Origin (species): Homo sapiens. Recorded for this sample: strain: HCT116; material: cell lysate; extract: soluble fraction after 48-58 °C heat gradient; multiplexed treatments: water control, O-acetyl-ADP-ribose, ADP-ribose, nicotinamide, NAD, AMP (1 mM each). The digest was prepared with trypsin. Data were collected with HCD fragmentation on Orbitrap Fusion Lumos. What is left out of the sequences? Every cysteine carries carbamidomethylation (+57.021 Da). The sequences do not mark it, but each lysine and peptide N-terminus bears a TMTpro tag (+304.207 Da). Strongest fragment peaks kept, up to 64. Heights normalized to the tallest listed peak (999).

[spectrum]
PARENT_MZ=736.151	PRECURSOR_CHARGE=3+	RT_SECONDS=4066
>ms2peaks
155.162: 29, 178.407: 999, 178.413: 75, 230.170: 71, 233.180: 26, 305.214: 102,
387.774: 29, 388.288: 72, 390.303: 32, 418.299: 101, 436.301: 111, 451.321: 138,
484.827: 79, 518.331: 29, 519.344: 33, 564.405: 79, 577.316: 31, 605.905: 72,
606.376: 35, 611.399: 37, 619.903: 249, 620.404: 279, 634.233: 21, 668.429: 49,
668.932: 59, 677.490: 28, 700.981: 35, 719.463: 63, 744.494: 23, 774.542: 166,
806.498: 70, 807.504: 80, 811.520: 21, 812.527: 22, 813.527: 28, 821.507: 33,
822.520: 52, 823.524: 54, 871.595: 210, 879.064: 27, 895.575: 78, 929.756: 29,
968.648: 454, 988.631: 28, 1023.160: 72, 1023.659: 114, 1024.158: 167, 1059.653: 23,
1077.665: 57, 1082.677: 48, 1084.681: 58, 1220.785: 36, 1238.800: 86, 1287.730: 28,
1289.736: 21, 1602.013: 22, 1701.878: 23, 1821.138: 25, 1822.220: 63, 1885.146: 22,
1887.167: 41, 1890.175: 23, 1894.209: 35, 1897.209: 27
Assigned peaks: cleaved tag = 305.214, y4++ = 387.774, a1 = 390.303, b1 = 418.299, y5++ = 436.301, y1 = 451.321, y6++ = 484.827, PPPLI internal = 518.331, b2 = 519.344, y2 = 564.405, b3 = 606.376, b6++ = 619.903, b6++ iso1 = 620.404, b7++ = 668.429, b7++ iso1 = 668.932, y3 = 677.490, y7++ = 700.981, b4 = 719.463, y8++ = 744.494, y4 = 774.542, b5 = 806.498, y5 = 871.595, y6 = 968.648, b6-H2O = 1220.785, b6 = 1238.800
Proposed peptides:
1. ITSLSKPPPLIK [confident]
Mods: only the fixed ones
Calculated monoisotopic mass: 2205.4282 Da
Cleavages seen: 11 of 11
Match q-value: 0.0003
Protein's organism: Homo sapiens
Specificity: one end was not made by the enzyme